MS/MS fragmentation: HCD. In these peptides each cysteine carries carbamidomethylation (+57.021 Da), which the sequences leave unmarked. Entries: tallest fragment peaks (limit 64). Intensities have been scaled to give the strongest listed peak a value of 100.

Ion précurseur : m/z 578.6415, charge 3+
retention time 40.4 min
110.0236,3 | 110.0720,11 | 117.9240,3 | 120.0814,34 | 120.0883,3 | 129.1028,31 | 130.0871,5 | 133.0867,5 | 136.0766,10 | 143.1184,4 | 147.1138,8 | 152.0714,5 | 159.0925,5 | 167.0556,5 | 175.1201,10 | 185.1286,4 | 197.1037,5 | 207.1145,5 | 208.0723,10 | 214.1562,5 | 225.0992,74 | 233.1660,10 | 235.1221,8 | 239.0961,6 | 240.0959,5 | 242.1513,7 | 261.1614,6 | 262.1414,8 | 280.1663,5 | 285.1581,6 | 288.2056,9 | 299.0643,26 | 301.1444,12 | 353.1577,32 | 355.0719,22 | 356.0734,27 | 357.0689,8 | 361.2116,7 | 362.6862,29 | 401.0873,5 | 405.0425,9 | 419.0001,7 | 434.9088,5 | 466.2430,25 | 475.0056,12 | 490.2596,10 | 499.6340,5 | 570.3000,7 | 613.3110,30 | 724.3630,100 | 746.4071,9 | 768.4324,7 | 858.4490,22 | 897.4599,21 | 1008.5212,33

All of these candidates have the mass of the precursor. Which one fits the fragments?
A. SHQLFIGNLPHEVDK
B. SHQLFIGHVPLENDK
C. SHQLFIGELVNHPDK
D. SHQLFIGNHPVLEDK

Best fit: A

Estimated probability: 0.99
Peak assignments:
Imm-H	110.0720
Imm-F	120.0814
y1-H2O	129.1028
y1-NH3	130.0871
y1	147.1138
a2	197.1037
int QL-CO	214.1562
b2	225.0992
int LF-CO	233.1660
int PH	235.1221
int QL	242.1513
int LF	261.1614
y2	262.1414
int IGN	285.1581
b3	353.1577
y3	361.2116
y6^2	362.6862
b4	466.2430
y4	490.2596
b5	613.3110
y6	724.3630
y13-H2O^2	746.4071
b8	897.4599
y9	1008.5212